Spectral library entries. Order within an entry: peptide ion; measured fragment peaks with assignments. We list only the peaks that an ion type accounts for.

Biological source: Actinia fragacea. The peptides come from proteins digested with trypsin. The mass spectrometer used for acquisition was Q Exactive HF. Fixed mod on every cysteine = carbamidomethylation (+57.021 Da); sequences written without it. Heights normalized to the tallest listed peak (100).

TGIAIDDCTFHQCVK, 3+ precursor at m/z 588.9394
110.071 68 Imm-H
120.081 27 Imm-F
129.102 100 y1-H2O
130.086 33 y1-NH3
131.081 35 a2
133.043 24 Imm-C(cam)
147.112 74 y1
159.076 67 b2
242.149 16 internal GIA
254.149 19 b3-H2O
272.159 54 b3
300.155 17 internal AID
406.211 25 y3
534.269 23 y4
540.237 20 y8++
597.752 42 y9++
655.265 67 y10++
671.327 44 y5
711.807 41 y11++
747.322 38 y12++
747.827 44 y12++ 13C
818.393 30 y6
919.440 27 y7
1194.499 19 y9
1309.528 47 y10
Reliability: very strong

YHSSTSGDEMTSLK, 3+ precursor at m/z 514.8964
102.055 44 Imm-E
104.053 31 Imm-M
110.071 28 Imm-H
127.050 16 internal SG-H2O
129.102 87 y1-H2O
130.086 27 y1-NH3
136.075 31 Imm-Y
145.060 21 internal SG
147.112 61 y1
173.055 21 internal GD
217.082 12 internal DE-CO
245.076 28 internal DE
260.087 12 internal SGD
260.196 31 y2
273.134 13 a2
301.129 91 b2
323.134 12 b6-H2O++
347.228 46 y3
388.160 27 b3
448.275 100 y4
457.182 17 b4-H2O
475.190 10 b4
558.229 32 b5-H2O
561.304 10 y5-H2O
576.239 14 b5
579.315 81 y5
645.260 15 b6-H2O
690.346 27 y6-H2O
702.282 12 b7-H2O
708.357 44 y6
720.293 12 b7
823.384 22 y7
835.319 27 b8
880.406 25 y8
964.360 19 b9
Reliability: very strong